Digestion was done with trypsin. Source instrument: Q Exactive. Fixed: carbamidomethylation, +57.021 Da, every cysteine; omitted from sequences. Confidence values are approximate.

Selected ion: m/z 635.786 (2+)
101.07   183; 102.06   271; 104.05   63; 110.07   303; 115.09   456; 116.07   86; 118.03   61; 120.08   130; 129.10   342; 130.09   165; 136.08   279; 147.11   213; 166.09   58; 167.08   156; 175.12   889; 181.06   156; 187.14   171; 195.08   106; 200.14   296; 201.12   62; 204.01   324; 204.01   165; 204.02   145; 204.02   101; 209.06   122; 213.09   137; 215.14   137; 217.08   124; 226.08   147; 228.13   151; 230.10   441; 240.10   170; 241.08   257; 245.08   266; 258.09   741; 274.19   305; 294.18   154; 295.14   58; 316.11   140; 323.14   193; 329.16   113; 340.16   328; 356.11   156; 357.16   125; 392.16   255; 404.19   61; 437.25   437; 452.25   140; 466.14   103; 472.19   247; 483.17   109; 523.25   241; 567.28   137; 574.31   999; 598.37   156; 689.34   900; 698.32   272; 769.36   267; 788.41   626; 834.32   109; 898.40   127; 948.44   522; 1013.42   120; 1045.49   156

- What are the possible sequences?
  [Gln->pyro-Glu]-QNPCVDHYVR
Confidence in the match: 0.99

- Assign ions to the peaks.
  {"imm(Q)": 101.07, "imm(H)": 110.07, "imm(Y)": 136.08, "y1": 175.12, "b2-NH3": 209.06, "b2": 226.08, "int(PC-CO)": 230.10, "int(PC)": 258.09, "y2": 274.19, "a3": 295.14, "b3": 323.14, "int(PCV)": 357.16, "y3": 437.25, "b4-NH3": 466.14, "int(PCVD)": 472.19, "b4": 483.17, "y8^2": 523.25, "y4": 574.31, "y5": 689.34, "y6": 788.41, "b7": 834.32, "y7": 948.44, "y8": 1045.49}

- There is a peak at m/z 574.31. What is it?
  The ion observed at m/z 574.31 is y4. It represents the last 4 residues (HYVR), charge 1+.

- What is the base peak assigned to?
  Ion y4 is the peak at m/z 574.31: the last 4 residues (HYVR), charge 1+.

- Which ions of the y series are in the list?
  y1, y2, y3, y4, y5, y6, y7 and y8.

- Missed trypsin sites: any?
  None present.